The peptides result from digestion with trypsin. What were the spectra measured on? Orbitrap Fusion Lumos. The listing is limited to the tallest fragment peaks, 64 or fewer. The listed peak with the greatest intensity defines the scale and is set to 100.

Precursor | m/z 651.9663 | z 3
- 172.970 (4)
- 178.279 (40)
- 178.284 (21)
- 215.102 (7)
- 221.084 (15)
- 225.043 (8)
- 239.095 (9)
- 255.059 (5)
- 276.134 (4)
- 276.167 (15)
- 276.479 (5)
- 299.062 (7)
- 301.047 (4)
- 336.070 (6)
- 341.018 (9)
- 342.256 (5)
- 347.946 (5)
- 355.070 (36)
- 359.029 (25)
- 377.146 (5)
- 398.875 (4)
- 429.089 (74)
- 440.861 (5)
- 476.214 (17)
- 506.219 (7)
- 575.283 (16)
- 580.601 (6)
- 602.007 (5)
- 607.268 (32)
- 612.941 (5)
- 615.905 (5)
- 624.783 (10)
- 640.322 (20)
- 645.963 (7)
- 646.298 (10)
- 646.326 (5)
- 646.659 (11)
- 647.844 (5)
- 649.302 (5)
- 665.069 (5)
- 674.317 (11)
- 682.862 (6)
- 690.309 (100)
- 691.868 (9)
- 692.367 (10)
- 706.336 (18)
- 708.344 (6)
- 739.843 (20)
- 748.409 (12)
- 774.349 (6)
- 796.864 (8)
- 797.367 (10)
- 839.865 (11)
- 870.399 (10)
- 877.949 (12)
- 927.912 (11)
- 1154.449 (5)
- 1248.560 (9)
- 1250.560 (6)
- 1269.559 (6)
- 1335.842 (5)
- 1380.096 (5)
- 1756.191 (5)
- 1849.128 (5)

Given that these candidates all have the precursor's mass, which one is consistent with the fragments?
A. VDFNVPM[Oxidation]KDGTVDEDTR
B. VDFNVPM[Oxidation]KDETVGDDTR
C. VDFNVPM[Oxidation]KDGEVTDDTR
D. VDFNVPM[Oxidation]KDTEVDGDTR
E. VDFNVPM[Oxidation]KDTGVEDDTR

C

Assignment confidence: 99%
Explained peaks: 215.10 is b2, 276.17 is y2, 377.15 is internal DFN, 476.21 is b4, 506.22 is y4, 575.28 is b5, 580.60 is y15+++, 607.27 is y5, 624.78 is b11++, 645.96 is prec-H2O+++, 646.30 is prec-NH3+++, 674.32 is b12++, 690.31 is y12++, 706.34 is y6, 739.84 is y13++, 796.86 is y14++, 797.37 is y14++ 13C, 839.87 is b15++, 870.40 is y15++, 927.91 is y16++, 1248.56 is b11